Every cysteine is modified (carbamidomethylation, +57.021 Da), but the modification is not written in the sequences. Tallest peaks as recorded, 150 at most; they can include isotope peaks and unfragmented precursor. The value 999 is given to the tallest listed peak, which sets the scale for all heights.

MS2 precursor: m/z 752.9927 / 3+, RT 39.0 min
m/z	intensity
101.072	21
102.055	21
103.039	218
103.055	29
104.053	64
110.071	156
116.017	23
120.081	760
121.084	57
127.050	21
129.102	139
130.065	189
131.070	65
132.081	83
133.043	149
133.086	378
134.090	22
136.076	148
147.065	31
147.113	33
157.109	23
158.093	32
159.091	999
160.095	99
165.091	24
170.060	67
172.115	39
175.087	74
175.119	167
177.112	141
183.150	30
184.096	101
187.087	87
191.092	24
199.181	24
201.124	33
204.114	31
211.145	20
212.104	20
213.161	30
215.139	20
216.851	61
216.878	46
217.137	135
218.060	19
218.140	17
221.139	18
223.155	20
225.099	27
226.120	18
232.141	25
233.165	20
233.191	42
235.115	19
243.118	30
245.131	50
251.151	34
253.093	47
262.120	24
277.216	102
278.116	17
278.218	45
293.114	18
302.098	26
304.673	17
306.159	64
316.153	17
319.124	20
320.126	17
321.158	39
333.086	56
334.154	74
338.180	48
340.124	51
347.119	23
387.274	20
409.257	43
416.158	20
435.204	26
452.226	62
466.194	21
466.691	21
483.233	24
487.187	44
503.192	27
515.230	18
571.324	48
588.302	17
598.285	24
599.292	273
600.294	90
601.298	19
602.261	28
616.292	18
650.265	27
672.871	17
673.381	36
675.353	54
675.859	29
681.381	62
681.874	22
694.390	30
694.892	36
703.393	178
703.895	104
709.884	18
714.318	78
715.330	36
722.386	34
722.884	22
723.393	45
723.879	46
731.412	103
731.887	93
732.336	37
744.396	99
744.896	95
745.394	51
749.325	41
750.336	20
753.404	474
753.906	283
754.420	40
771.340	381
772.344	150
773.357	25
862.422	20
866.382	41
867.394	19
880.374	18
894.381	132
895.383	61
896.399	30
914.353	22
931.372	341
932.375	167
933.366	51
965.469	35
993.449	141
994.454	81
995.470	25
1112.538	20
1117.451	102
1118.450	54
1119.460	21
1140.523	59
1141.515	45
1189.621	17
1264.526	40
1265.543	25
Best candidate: MLFSHDYVFWCGDFNYR (near certain, 99%)
Formula: C106H137N25O27S2
Calculated mass: 2255.9557 Da
Error: +0.2 ppm
Intensity explained: 52%
Bonds covered: 12 of 16
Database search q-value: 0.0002
Protein match: Synaptojanin-1 (Synj1, Q8CHC4)
Position in protein: 718-734
Residues whose order the peaks leave open: M1-L2, F3-H5, D6-Y7
Explained peaks: 104.053 imm M | 110.071 imm H | 120.081 imm F | 121.084 imm F+i | 133.043 imm C(cam) | 136.076 imm Y | 157.109 y1-H2O | 158.093 y1-NH3 | 159.091 imm W | 160.095 imm W+i | 175.119 y1 | 217.137 a2 | 218.060 internal CG | 218.140 a2+i | 225.099 internal SH | 245.131 b2 | 253.093 internal HD | 262.120 internal FN | 278.116 internal NY | 306.159 internal FW-CO | 319.124 internal WC-CO | 320.126 internal GDF | 321.158 y2-NH3 | 333.086 internal CGD | 334.154 internal FW | 338.180 y2 | 340.124 internal SHD | 347.119 internal WC | 416.158 internal HDY | 435.204 y3-NH3 | 452.226 y3 | 466.194 y7(2+) | 466.691 y7(2+)+i | 503.192 internal SHDY | 598.285 b5-H2O | 599.292 y4 | 600.294 y4+i | 601.298 y4+2i | 616.292 b5 | 714.318 y5 | 771.340 y6 | 772.344 y6+i | 866.382 a7 | 894.381 b7 | 895.383 b7+i | 914.353 y7-NH3 | 931.372 y7 | 932.375 y7+i | 993.449 b8 | 994.454 b8+i | 1117.451 y8 | 1118.450 y8+i | 1119.460 y8+2i | 1140.523 b9 | 1264.526 y9

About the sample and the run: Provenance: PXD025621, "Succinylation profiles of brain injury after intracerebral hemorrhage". Species: Mus musculus. Conditions of this sample: strain: C57BL/6; material: brain tissue; treatment: sham (saline injection); time: 3 days after surgery; extract: succinyllysine-enriched peptides. The digesting enzyme was trypsin. Measured on Q Exactive HF (HCD).